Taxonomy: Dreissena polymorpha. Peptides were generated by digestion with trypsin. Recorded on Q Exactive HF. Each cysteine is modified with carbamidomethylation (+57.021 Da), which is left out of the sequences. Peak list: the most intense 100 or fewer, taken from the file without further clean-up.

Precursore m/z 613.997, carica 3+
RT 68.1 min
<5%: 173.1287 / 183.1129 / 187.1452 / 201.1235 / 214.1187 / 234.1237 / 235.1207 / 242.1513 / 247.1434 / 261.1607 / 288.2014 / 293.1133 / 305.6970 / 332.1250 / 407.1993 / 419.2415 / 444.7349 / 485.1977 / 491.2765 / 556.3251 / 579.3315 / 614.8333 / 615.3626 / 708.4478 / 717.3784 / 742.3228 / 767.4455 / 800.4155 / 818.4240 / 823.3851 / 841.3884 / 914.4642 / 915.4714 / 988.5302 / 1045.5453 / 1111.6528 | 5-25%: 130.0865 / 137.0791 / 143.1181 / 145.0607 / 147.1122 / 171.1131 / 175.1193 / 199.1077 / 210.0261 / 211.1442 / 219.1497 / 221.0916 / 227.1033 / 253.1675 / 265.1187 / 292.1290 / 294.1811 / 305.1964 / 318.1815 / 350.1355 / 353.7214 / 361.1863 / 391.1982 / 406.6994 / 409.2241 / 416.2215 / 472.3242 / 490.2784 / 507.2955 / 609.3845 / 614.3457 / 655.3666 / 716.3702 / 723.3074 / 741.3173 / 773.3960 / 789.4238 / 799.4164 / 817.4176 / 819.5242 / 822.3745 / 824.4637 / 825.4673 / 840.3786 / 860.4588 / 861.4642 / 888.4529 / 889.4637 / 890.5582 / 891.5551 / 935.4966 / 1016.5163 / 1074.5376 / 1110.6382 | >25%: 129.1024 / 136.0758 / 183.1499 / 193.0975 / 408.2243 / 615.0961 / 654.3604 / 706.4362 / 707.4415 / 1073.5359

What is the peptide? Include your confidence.
GYLRPETAQGIFVNFK [0.99]

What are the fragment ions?
147.1122 = y1+ +K, 294.1811 = y2+ +F, 408.2243 = y3+ +N, 507.2955 = y4+ +V, 654.3604 = y5+ +F, 767.4455 = y6+ +I, 824.4637 = y7+ +G, 221.0916 = b2+ +GY, 490.2784 = b4+ +LR, 716.3702 = b6+ +PE, 817.4176 = b7+ +T, 888.4529 = b8+ +A, 444.7349 = b8++, 1016.5163 = b9+ +Q, 1073.5359 = b10+ +G, 129.1024 = y1-H2O+, 130.0865 = y1-NH3+, 391.1982 = y3-NH3+, 935.4966 = y8-NH3+, 799.4164 = b7-H2O+, 193.0975 = a2+, 789.4238 = a7+, 860.4588 = a8+, 1045.5453 = a10+, 143.1181 = internal GI-CO, 171.1131 = internal GI, 199.1077 = internal PE-CO, 214.1187 = internal VN, 219.1497 = internal FV-CO, 227.1033 = internal PE, 247.1434 = internal FV, 261.1607 = internal IF, 318.1815 = internal GIF, 361.1863 = internal FVN, 136.0758 = imm. Y, 137.0791 = imm. Y isotope, 409.2241 = y3+ isotope, 655.3666 = y5+ isotope, 717.3784 = b6+ isotope, 800.4155 = b7-H2O+ isotope, 818.4240 = b7+ isotope, 825.4673 = y7+ isotope, 861.4642 = a8+ isotope, 889.4637 = b8+ isotope, 1074.5376 = b10+ isotope